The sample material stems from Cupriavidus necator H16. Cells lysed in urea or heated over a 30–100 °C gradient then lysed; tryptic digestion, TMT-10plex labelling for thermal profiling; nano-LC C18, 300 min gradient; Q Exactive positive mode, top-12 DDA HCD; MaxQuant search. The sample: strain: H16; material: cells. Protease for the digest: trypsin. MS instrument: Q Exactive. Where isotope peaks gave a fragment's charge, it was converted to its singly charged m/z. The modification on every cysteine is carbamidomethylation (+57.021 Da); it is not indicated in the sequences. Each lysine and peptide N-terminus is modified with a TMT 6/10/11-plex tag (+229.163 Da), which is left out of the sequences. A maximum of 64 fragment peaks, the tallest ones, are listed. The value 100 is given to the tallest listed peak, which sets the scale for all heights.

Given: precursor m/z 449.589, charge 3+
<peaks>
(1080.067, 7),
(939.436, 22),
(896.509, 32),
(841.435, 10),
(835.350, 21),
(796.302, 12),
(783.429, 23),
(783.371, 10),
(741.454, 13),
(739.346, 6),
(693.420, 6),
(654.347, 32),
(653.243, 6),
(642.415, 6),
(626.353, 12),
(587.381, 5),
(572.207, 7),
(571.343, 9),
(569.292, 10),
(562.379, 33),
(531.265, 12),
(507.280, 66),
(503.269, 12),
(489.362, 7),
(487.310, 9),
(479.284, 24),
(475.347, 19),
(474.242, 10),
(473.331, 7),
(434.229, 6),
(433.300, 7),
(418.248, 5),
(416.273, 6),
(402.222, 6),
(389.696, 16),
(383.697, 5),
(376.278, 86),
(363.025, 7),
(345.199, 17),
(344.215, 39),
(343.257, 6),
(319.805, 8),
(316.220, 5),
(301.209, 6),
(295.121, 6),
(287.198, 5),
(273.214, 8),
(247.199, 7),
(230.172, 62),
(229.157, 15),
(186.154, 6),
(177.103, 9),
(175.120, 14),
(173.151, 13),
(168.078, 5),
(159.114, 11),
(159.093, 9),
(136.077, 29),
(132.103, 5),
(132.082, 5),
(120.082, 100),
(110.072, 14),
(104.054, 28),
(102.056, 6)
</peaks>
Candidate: NYFMSVK
Reliability: confident
Mods: only the fixed ones
Monoisotopic mass: 1345.7470 Da
Cleavages seen: 6 of 6
Residues whose order the peaks leave open: none
Identified fragments: 376.28 (y1) | 475.35 (y2) | 562.38 (y3) | 693.42 (y4) | 344.22 (b1) | 507.28 (b2) | 654.35 (b3) | 316.22 (a1) | 479.28 (a2) | 626.35 (a3) | 104.05 (M immonium) | 120.08 (F immonium) | 136.08 (Y immonium) | 230.17 (whole tag)